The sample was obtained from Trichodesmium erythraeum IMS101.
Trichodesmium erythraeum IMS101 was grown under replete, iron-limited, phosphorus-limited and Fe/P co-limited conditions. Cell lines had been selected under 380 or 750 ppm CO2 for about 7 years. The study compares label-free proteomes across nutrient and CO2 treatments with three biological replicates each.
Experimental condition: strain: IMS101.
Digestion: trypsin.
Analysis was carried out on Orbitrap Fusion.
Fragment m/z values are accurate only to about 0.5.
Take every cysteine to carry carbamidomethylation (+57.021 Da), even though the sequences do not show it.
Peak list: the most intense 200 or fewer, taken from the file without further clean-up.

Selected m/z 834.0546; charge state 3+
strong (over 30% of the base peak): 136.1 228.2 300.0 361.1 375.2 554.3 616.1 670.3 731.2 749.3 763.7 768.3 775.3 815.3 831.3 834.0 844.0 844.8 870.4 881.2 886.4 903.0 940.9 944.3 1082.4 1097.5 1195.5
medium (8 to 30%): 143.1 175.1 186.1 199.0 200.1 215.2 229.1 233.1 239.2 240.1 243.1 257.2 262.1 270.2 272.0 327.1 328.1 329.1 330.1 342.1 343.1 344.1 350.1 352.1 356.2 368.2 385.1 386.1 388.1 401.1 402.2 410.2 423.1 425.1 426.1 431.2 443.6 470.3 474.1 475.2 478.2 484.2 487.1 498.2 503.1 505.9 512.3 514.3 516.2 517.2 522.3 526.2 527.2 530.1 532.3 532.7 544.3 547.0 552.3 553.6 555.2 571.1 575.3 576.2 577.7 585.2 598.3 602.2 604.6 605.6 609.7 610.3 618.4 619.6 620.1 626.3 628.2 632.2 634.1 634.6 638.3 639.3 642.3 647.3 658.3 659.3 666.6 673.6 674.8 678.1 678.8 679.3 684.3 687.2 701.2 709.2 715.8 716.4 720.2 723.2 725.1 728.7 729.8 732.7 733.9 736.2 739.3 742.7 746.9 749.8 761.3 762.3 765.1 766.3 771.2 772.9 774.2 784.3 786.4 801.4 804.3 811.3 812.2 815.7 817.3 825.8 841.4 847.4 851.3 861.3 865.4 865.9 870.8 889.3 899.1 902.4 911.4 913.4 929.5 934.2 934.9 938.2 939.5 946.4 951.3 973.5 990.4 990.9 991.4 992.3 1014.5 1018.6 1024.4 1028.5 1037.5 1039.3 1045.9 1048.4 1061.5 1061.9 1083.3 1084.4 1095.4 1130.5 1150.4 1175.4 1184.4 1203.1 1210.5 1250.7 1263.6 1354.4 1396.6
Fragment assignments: 228.2 -> b2, 775.3 -> y6, 375.2 -> b3, 815.3 -> y13++, 616.1 -> b5, 990.4 -> y8, 478.2 -> y4, 638.3 -> y5, 175.1 -> y1
Shortlist:
- INFLQQQFQDTM[Oxidation]SQHCGVFR, probability 90%
Formula: C108H162N32O33S2 | Theoretical neutral mass: 2499.1423 Da | Error: -0.2 ppm | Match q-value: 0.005 | Source protein: Succinate dehydrogenase flavoprotein subunit (Tery_2474, Q111Z1) | Residues: 446-465 | Organism: Trichodesmium erythraeum | Precursor neutral mass: 2499.142 Da | Order taken from the database: I1-N2, L4-Q5, F8-M12, S13-Q14, G17-F19